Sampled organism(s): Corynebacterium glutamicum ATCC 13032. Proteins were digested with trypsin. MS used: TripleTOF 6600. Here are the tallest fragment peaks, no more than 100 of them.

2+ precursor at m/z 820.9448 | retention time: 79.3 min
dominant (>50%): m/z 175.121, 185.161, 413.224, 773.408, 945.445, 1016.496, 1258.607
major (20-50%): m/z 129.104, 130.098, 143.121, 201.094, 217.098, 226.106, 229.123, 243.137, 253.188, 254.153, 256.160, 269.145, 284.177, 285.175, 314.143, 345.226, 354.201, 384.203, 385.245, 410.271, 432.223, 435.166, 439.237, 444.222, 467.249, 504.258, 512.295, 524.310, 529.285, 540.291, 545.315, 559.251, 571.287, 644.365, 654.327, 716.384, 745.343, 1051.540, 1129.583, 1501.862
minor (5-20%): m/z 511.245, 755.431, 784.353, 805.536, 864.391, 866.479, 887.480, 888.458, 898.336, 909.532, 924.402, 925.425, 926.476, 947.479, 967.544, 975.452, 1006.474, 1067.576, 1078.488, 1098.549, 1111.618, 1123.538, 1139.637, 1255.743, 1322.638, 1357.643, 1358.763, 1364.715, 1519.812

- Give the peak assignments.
  175.121 = y1 | 345.226 = y3 | 545.315 = y5 | 644.365 = y6 | 773.408 = y7 | 888.458 = y8 | 1016.496 = y10 | 1129.583 = y11 | 1258.607 = y12

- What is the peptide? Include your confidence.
  GLIVELAGDEVAEGLR (0.99)

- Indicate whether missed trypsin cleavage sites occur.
  None present.

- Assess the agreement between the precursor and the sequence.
  The theoretical value, m/z 820.9463, yields a relative error of -1.9 ppm.

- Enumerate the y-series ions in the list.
  y1, y3, y5, y6, y7, y8, y10, y11 and y12.